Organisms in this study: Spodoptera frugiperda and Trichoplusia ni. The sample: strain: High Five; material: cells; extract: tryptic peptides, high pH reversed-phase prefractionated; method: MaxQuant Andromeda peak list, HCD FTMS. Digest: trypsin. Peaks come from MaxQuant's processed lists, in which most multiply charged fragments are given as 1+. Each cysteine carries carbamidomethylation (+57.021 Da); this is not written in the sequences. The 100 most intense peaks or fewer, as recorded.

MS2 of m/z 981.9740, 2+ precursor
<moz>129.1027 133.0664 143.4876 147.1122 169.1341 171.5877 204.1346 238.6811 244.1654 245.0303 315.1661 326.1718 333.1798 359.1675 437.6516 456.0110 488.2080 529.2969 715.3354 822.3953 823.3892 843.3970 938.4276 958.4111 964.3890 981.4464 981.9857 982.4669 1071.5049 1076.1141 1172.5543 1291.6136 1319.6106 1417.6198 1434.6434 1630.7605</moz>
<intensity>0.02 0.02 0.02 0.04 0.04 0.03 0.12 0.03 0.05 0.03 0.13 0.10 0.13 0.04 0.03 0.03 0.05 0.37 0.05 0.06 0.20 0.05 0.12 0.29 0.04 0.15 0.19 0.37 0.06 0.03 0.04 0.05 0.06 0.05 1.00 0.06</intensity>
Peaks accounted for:
- y1 +K, 147.11
- y2 +G, 204.13
- y3 +E, 333.18
- y5 +PV, 529.30
- b3 +RSD, 359.17
- b4 +E, 488.21
- b6 +NI, 715.34
- b7 +Q, 843.40
- b8 +D, 958.41
- b9 +L, 1071.50
- b10 +T, 1172.55
- b11 +F, 1319.61
- b12 +D, 1434.64
- b14 +PV, 1630.76
- y1-H2O, 129.10
- y3-H2O, 315.17
- b12-NH3, 1417.62
- int. PVE, 326.17
Best hit: RSDENIQDLTFDPVEGK
Probability correct: 99%
PTMs: none
Elemental formula: C83H131N23O32
Theoretical neutral mass: 1961.9330 Da
Mass error: +0.2 ppm
Bonds covered: 12 of 16